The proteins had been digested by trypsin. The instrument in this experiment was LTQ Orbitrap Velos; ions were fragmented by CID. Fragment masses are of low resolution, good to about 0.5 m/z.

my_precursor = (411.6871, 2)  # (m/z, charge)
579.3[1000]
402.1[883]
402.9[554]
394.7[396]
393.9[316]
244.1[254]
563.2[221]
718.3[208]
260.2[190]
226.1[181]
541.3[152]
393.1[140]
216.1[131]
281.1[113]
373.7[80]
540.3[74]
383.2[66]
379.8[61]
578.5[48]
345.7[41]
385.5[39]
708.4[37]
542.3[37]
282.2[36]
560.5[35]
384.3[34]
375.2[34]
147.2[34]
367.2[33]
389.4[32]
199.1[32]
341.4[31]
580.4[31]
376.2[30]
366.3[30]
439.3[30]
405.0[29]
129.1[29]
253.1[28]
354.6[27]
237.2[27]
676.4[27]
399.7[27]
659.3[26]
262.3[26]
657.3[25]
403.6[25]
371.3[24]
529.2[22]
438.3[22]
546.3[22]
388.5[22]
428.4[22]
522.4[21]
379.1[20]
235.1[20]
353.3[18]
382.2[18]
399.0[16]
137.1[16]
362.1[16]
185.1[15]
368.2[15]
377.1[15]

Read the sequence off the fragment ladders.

The precursor's neutral mass is 821.360 Da, given m/z 411.6871 and charge 2+.

Series: y; read from: C-terminus; start: water plus a proton (19.018):
y1 147.2: +128.2 = K/Q
y2 260.2: +113.0 = L/I
y3 375.2: +115.0 = D
y5 579.3: +204.1 = a gap, perhaps C + T, or F + G, or G + M(+15.99)
y6 708.4: +129.1 = E
Gap from the last y ion to MH+: 114.0 = N

For the b series, read from the N-terminus and start from a proton (1.007):
b2 244.1: +243.1 = a gap, perhaps D + K/Q, or E + N, or G + W, or R + S
b 563.2: +319.1 = a gap, perhaps R + Y
b 676.4: +113.2 = L/I
From the last b ion up to MH+ less water: 128.0 = K/Q

Together the steps give NE<gap 204.1>DL(K/Q), with each open stretch written as its mass. Any L could be I.

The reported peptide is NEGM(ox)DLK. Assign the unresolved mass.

The gap of 204.1 is GM(ox), calculated 204.057.
Whole peptide: calculated 821.359 Da, measured 821.360.

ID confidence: 0.99
Peak assignments:
579.3,y5
244.1,b2
563.2,b5
260.2,y2
226.1,b2-H2O
216.1,a2
281.1,y5-H2O(2+)
708.4,y6
375.2,y3
147.2,y1
580.4,y5 M+1
129.1,y1-H2O
676.4,b6
659.3,b6-NH3